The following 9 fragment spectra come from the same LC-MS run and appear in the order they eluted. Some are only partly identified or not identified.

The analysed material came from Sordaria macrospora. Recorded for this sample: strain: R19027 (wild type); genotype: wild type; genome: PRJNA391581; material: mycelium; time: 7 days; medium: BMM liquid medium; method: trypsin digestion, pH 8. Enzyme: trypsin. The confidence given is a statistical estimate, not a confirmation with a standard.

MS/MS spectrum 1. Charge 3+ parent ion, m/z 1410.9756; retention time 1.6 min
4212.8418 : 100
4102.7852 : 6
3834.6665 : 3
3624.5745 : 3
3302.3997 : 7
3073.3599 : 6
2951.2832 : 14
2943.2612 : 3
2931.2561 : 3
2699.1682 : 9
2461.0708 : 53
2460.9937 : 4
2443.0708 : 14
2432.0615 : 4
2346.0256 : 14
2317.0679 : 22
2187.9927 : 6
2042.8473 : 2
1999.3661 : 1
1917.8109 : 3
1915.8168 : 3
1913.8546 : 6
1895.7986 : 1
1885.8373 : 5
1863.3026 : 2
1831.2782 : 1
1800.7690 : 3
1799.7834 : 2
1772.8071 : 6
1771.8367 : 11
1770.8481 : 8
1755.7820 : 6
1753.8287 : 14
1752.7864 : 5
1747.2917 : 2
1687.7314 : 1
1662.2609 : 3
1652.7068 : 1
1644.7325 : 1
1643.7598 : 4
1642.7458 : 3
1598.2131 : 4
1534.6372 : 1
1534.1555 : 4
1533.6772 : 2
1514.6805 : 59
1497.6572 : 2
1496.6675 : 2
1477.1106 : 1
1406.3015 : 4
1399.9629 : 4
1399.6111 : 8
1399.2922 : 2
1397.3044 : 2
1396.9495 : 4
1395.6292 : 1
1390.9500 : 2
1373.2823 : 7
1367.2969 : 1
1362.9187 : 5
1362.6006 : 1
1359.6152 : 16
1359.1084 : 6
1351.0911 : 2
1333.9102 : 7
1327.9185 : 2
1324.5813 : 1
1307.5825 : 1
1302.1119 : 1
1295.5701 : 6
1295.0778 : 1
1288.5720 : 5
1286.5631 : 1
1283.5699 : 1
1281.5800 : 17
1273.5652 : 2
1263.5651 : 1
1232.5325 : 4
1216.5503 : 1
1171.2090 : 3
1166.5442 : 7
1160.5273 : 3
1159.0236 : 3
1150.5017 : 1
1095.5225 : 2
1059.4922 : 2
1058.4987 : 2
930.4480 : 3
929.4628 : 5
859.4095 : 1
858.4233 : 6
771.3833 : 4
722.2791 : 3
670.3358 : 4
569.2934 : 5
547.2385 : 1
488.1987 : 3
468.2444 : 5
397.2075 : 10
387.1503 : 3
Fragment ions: none made
Match: no confident match

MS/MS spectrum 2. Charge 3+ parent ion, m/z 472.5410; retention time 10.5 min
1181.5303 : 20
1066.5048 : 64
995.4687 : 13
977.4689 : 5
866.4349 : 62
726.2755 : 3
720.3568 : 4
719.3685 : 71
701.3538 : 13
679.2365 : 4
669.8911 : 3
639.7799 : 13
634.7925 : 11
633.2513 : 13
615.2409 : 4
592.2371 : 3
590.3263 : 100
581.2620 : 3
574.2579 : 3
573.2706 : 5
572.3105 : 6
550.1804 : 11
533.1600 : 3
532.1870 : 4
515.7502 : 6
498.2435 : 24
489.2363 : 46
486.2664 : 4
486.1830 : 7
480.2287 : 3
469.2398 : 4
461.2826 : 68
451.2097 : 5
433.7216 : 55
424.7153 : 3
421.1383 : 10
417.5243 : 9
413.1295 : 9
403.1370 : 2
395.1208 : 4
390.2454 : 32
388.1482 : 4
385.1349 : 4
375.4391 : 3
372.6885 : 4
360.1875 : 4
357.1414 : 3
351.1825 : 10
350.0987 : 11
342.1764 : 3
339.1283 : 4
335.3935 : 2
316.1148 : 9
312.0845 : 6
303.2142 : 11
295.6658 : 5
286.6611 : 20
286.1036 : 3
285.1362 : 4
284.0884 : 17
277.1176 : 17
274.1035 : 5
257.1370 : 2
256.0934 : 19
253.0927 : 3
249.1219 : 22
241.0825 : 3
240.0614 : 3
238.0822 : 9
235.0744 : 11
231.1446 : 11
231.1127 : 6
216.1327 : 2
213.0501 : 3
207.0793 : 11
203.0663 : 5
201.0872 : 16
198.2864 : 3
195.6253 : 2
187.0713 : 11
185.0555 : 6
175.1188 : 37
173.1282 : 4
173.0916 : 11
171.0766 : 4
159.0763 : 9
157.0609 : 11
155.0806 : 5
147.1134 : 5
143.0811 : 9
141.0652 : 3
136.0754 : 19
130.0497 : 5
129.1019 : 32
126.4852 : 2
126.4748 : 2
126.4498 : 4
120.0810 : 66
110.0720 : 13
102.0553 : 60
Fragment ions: none made
Match: no confident match

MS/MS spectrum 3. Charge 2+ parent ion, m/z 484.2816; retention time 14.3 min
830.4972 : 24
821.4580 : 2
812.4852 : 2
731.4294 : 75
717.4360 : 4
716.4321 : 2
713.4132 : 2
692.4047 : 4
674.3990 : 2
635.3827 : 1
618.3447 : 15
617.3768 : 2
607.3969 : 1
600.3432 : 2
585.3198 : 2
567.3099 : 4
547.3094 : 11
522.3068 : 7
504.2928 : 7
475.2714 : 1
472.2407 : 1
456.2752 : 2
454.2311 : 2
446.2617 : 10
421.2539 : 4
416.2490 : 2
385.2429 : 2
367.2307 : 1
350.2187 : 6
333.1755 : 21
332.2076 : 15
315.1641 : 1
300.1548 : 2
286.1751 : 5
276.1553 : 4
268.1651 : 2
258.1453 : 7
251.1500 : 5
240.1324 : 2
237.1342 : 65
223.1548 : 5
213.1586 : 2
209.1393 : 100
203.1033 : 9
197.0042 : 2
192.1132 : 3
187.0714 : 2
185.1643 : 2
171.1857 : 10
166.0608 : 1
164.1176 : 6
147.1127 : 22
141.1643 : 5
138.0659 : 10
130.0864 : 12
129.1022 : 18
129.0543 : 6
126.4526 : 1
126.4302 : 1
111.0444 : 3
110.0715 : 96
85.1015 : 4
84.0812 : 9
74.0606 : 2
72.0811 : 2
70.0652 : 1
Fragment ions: none made
Match: no peptide assigned

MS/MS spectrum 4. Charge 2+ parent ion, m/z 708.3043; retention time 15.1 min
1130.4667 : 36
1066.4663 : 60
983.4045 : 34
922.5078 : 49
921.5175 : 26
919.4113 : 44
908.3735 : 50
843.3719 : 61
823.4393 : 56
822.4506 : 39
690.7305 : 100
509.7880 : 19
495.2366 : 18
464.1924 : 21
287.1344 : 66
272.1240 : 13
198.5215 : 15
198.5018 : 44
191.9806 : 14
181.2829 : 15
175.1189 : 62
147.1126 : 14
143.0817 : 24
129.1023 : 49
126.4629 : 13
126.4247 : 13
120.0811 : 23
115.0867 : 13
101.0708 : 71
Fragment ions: none made
Match: no peptide assigned

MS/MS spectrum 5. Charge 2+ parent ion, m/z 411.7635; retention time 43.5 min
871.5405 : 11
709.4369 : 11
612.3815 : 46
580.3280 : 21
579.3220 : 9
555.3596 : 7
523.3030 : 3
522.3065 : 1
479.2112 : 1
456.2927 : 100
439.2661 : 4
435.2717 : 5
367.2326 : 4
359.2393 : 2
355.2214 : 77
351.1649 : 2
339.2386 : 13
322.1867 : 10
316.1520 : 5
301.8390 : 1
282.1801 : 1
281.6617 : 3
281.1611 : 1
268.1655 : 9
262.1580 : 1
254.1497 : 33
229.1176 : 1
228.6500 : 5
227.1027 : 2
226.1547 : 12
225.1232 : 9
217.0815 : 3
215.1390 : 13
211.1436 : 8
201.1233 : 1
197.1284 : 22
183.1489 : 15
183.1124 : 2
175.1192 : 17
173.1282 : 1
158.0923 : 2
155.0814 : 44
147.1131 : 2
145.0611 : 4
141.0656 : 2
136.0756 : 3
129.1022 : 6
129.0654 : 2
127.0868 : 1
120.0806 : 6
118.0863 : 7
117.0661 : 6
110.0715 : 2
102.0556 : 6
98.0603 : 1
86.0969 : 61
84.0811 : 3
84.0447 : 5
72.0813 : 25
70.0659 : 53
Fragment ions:
y(1)	175.1192
y(5)	555.3596
y(6)	612.3815
y(7)	709.4369
y(7)(2+)	355.2214
b(2)	211.1436
b(3)	268.1655
y(1)-NH3	158.0923
a(2)	183.1489
internal PG-CO	127.0868
internal PG	155.0814
P immonium	70.0659
L/I immonium	86.0969
Match: IPGLPGIR, weak

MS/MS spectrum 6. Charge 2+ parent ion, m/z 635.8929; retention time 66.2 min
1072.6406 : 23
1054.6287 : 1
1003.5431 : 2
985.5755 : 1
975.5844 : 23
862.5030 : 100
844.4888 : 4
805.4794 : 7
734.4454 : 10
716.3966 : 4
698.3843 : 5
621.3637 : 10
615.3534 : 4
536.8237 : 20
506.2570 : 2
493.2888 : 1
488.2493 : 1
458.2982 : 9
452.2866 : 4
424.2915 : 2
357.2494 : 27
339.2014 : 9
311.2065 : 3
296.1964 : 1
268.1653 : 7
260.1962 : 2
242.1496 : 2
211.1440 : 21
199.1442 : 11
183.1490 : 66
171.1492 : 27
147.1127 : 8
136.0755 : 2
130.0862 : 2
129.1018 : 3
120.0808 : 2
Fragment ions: none made
Match: unidentified

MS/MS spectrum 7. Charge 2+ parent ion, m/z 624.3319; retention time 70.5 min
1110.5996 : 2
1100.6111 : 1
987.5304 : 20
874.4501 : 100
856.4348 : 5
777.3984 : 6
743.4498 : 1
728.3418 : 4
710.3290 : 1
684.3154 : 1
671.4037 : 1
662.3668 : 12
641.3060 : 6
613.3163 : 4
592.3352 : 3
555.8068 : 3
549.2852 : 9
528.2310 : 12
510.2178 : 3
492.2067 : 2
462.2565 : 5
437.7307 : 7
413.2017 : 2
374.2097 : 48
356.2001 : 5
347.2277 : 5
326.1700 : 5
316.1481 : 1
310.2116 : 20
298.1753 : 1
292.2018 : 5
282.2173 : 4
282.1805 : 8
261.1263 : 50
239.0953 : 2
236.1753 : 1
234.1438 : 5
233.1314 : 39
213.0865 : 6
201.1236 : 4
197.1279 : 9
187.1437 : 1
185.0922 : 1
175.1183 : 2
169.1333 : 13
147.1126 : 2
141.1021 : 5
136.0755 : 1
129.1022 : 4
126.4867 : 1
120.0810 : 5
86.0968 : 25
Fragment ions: none made
Match: no peptide assigned

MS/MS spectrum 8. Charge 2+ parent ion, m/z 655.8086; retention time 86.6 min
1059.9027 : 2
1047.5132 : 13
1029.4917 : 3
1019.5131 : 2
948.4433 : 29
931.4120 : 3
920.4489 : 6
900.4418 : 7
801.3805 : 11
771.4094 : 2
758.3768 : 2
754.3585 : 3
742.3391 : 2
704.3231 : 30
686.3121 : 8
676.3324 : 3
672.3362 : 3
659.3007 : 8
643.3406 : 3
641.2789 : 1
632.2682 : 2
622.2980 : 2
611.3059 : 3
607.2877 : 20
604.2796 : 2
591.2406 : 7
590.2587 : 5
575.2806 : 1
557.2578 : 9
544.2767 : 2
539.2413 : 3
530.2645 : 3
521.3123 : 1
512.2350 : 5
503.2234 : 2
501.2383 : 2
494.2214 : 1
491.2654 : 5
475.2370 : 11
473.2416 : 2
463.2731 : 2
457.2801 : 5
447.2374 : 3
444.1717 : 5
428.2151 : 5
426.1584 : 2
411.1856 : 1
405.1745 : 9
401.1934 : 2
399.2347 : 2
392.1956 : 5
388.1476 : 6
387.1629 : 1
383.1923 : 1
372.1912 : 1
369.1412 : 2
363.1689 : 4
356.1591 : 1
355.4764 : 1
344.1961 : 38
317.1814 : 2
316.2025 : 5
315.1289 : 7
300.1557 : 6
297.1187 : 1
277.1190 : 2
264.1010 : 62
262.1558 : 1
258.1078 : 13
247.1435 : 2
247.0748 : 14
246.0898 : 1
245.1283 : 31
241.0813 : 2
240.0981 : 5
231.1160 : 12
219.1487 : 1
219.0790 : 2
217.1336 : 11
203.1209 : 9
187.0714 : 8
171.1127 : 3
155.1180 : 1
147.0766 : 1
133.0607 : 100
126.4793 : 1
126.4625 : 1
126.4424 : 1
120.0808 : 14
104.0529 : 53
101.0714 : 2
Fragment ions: none made
Match: no peptide assigned

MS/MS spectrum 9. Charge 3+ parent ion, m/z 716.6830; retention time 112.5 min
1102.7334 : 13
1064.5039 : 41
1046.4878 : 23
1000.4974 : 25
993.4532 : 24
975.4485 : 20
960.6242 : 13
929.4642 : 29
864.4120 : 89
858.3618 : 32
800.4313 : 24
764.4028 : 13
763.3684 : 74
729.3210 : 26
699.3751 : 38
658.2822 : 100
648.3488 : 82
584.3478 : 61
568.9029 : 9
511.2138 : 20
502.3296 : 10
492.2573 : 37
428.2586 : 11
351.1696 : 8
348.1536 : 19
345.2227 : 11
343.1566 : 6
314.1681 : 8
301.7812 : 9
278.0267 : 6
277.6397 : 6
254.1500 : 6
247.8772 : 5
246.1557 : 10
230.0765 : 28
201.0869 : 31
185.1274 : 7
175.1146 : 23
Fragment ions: none made
Match: unassigned